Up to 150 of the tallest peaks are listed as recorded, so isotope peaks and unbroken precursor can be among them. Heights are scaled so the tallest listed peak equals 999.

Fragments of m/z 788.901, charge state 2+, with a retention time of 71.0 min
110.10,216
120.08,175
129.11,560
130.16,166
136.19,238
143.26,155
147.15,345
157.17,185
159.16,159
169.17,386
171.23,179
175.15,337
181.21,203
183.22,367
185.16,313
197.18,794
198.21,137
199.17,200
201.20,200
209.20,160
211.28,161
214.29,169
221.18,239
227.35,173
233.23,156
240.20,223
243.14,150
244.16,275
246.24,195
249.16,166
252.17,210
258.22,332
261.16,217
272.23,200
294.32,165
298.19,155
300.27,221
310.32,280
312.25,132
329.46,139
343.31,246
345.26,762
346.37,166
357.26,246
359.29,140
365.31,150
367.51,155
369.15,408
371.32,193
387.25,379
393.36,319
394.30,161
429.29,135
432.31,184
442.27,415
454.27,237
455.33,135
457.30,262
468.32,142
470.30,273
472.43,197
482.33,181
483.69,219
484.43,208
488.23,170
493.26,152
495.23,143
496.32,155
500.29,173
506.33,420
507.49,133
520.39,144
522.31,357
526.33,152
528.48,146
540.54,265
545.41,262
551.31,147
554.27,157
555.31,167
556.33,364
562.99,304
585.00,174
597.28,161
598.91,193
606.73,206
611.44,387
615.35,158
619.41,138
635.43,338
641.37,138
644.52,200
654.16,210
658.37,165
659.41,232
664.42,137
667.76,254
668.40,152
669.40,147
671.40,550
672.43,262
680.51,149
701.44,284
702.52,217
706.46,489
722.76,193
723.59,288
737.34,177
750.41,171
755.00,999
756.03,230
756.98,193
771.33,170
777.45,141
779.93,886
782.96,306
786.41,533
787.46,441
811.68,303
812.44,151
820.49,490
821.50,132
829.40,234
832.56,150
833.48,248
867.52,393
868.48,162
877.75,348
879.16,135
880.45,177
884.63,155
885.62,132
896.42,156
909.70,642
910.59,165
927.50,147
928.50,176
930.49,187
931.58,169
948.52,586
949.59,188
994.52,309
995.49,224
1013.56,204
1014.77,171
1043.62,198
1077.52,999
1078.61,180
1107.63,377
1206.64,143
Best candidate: LADSIEQNALEFAR (confidence 0.99)
Elemental formula: C68H109N19O24
Intensity explained: 22%
Cleavages seen: 12 of 13
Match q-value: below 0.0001
Residues whose order the peaks leave open: L1-A2
Matched peaks: 120.08 = immonium F, 157.17 = a2+ or y1-H2O+, 175.15 = y1+, 185.16 = b2+, 246.24 = y2+, 272.23 = a3+, 300.27 = b3+, 369.15 = b4-H2O+, 387.25 = b4+, 393.36 = y3+, 482.33 = b5-H2O+, 500.29 = b5+, 522.31 = y4+, 611.44 = b6-H2O+, 635.43 = y5+, 706.46 = y6+, 779.93 = prec-H2O++, 820.49 = y7+, 821.50 = y7+ iso1, 930.49 = y8-H2O+, 948.52 = y8+, 949.59 = y8+ iso1, 1077.52 = y9+, 1078.61 = y9+ iso1

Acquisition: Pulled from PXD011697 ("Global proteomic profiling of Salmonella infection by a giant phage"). This sample is of Salmonella phage SPN3US origin. Sample conditions: material: cells; medium: M9CA medium with glucose. Enzyme: trypsin. Analysis was carried out on Orbitrap Fusion Lumos. MS2 resolution: low (0.5 m/z tolerance).